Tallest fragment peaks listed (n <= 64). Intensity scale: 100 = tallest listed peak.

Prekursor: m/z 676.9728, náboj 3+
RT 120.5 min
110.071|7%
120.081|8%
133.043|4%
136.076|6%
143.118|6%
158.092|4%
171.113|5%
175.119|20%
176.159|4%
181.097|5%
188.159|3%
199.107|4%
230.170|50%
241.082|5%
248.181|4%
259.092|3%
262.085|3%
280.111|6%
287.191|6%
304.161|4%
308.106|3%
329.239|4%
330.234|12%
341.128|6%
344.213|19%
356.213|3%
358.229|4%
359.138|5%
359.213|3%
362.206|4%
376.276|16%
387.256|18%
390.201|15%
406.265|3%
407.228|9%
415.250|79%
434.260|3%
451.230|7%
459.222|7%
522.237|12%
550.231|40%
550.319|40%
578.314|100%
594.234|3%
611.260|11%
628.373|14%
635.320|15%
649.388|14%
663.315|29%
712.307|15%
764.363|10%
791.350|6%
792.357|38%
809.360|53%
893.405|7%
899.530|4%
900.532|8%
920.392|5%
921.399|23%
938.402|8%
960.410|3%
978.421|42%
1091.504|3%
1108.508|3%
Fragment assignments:
y1 +R: 175.119
y2 +E: 304.161
y3 +F: 451.230
y4 +C[Carbamidomethyl]: 611.260
y5 +T: 712.307
y6 +P: 809.360
y7 +E: 938.402
y9 +GL: 1108.508
b1 +[TMT6plex]-C[Carbamidomethyl]: 390.201
b2 +C[Carbamidomethyl]: 550.231
b3 +L: 663.315
b4 +E: 792.357
b5 +E: 921.399
b6 +G: 978.421
b7 +L: 1091.504
y1-NH3: 158.092
y4-NH3: 594.234
y6-H2O: 791.350
y7-H2O: 920.392
b6-H2O: 960.410
a1: 362.206
a2: 522.237
a3: 635.320
a4: 764.363
a5: 893.405
internal GL-CO: 143.118
internal GL: 171.113
internal PT-H2O: 181.097
internal PT: 199.107
internal EE-H2O: 241.082
internal EE: 259.092
internal TC[Carbamidomethyl]: 262.085
internal C[Carbamidomethyl]F-CO: 280.111
internal C[Carbamidomethyl]F: 308.106
internal PTC[Carbamidomethyl]-H2O: 341.128
internal PTC[Carbamidomethyl]: 359.138
immonium F: 120.081
immonium C(cam): 133.043
whole tag: 230.170
Best candidate: [TMT6plex]-C[Carbamidomethyl]C[Carbamidomethyl]LEEGLEPTC[Carbamidomethyl]FER, secure
Formula: C81[13C]4H134N21[15N]O29S3; Calculated monoisotopic mass: 2027.8954 Da; Mass error: +0.6 ppm; Intensity explained: 56%; Bonds covered: 13 of 13; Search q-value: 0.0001; Order not shown by the fragments: none

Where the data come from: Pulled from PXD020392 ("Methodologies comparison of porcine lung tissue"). The sample analysed here came from Sus scrofa domesticus. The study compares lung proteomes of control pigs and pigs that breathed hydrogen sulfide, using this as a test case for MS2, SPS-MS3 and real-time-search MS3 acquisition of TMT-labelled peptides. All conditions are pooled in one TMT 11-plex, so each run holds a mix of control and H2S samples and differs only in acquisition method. The digestion used trypsin. The peptide ions were fragmented by HCD; the mass spectrometer was Orbitrap Fusion Lumos.